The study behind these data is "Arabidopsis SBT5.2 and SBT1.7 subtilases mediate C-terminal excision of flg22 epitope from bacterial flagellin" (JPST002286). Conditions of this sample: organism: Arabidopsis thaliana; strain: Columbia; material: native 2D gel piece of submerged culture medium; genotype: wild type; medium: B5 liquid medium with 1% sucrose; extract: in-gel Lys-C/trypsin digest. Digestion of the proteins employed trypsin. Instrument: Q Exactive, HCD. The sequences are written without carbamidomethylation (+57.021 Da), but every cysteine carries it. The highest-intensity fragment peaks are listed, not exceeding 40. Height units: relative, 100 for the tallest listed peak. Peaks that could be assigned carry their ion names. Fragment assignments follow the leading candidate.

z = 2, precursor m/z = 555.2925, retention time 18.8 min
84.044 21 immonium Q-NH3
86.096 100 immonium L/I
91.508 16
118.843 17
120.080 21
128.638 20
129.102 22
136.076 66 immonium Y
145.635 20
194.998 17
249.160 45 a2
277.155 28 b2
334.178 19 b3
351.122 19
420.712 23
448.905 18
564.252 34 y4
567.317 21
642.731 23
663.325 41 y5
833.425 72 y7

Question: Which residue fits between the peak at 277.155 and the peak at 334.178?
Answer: The match is glycine (G): gap 57.023, residue mass 57.021.

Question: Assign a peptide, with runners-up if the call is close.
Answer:
1. LYGLVQCTR (0.99)

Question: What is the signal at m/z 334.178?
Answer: m/z 334.178 corresponds to b3, i.e. the first 3 residues (LYG), charge 1+.

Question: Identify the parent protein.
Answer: Cysteine-rich repeat secretory protein 38 (CRRSP38, Q9LRJ9, Arabidopsis thaliana), residues 196 to 204 (shared; other genes: 6).